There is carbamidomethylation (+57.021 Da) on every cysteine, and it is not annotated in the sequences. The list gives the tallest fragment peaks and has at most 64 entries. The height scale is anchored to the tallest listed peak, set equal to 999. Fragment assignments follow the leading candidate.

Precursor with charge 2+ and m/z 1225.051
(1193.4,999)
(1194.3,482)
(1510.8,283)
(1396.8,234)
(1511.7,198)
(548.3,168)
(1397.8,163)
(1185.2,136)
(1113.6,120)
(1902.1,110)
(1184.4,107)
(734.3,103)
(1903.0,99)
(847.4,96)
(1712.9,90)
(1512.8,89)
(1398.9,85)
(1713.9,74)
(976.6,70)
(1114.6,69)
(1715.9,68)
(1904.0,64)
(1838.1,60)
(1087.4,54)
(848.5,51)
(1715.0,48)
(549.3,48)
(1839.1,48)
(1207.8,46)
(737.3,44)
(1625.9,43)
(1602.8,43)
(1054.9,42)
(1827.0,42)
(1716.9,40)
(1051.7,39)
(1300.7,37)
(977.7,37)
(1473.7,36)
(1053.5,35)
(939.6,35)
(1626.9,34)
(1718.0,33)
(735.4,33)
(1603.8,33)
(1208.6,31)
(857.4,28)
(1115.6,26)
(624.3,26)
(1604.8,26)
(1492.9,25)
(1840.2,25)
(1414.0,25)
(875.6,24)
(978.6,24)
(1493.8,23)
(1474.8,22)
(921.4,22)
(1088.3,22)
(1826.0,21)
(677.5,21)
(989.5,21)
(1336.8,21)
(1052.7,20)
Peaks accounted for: [(548.3, "y4+"), (677.5, "y5+ +E"), (734.3, "y6+ +G"), (847.4, "y7+ +L"), (976.6, "y8+ +E"), (1113.6, "y9+ +H"), (1396.8, "y12+ +PGE"), (1510.8, "y13+ +N"), (1625.9, "y14+ +D"), (1712.9, "y15+ +S"), (1826.0, "y16+ +I"), (1051.7, "y18++ +M[+15.9949]E"), (624.3, "b5+"), (939.6, "b8+ +ISD"), (1053.5, "b9+ +N"), (1207.8, "b11+ +PG"), (1336.8, "b12+ +E"), (1473.7, "b13+ +H"), (1602.8, "b14+ +E"), (1715.9, "b15+ +L"), (1902.1, "b17+ +GE"), (1492.9, "y13-H2O+"), (921.4, "b8-H2O+"), (549.3, "y4+ isotope"), (735.4, "y6+ isotope"), (848.5, "y7+ isotope"), (977.7, "y8+ isotope"), (1114.6, "y9+ isotope"), (1208.6, "b11+ isotope"), (1397.8, "y12+ isotope"), (1474.8, "b13+ isotope"), (1511.7, "y13+ isotope"), (1603.8, "b14+ isotope"), (1626.9, "y14+ isotope"), (1713.9, "y15+ isotope"), (1716.9, "b15+ isotope"), (1903.0, "b17+ isotope")]
Leading candidate: IYAM[+15.9949]EISDNPGEHELGEPEFR, very strong, 99%
Explained intensity: 50% | Bonds covered: 13 of 20 | Source protein: Adipocyte enhancer-binding protein 1 (AEBP1, Q8IUX7) | Residues: 599-619 | Species: Homo sapiens | Observed mass: 2448.087 Da | Order taken from the database: I1-A3, M4-E5, P10-G11, P18-R21

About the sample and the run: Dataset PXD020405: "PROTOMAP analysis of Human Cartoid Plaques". The specimen is from Homo sapiens. Conditions of this sample: material: carotid atherosclerotic plaque tissue; clinical group: carotid atherosclerosis; method: SDS-PAGE in-gel tryptic digest, label-free LC-MS/MS; fraction: gel band 2. Digestion enzyme: trypsin. Fragmentation: CID. Low-resolution MS/MS; allow 0.5 m/z on fragment masses.